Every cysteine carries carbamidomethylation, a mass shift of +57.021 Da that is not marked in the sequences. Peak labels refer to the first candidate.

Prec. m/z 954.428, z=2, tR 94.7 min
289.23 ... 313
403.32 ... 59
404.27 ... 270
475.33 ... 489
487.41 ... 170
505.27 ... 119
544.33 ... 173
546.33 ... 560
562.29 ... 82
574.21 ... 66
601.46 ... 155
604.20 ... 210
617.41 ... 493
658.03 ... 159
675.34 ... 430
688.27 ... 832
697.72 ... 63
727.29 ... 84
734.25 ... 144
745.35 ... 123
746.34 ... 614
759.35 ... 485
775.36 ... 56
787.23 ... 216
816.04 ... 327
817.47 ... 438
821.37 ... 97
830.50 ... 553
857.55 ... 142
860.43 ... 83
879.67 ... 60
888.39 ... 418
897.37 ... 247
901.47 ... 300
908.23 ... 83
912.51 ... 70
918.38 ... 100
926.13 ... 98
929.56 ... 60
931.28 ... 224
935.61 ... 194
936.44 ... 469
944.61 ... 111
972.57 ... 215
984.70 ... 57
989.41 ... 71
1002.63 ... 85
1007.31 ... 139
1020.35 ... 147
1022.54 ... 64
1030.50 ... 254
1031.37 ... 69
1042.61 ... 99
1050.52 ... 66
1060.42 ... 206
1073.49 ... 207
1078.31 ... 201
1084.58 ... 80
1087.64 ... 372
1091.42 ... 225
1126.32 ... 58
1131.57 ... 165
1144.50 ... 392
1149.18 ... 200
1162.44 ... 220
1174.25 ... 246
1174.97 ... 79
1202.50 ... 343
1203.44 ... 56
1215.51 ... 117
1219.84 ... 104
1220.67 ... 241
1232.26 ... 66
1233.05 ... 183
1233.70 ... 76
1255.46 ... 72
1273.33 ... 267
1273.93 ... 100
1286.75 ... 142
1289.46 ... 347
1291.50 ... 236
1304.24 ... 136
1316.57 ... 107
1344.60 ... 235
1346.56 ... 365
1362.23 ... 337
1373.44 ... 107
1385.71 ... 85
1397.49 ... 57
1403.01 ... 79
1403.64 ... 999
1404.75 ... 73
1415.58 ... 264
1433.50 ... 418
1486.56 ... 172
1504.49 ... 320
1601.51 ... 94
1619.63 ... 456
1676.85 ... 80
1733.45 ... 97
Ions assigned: 289.23 (y3) | 404.27 (y4) | 475.33 (y5) | 544.33 (y13²⁺) | 546.33 (y6) | 617.41 (y7) | 688.27 (y8) | 734.25 (b9) | 759.35 (y9) | 787.23 (y20²⁺) | 821.37 (b10) | 830.50 (y10) | 901.47 (y11) | 918.38 (b11-H2O) | 936.44 (b11) | 972.57 (y12) | 989.41 (b12-H2O) | 1050.52 (a13) | 1060.42 (b13-H2O) | 1087.64 (y13) | 1131.57 (b14-H2O) | 1220.67 (b15) | 1291.50 (b16) | 1344.60 (b17-H2O) | 1619.63 (b20) | 1676.85 (b21)
Peptide: (fo)-GSYGGLGGGSDAAAAAAAADGGR
Confidence: 45%
Lower-ranked matches: GSYGGLGGGS(fo)DAAAAAAAADGGR (prob. 30%); GS(fo)YGGLGGGSDAAAAAAAADGGR (prob. 10%); something else (prob. 15%)
Measured neutral mass: 1906.841 Da

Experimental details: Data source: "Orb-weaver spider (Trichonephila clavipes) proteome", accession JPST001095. The sample was sourced from Trichonephila clavipes. Sample conditions: material: dragline silk. The protease used was trypsin. Note that the instrument was LTQ Orbitrap. Fragment masses are of low resolution, good to about 0.5 m/z.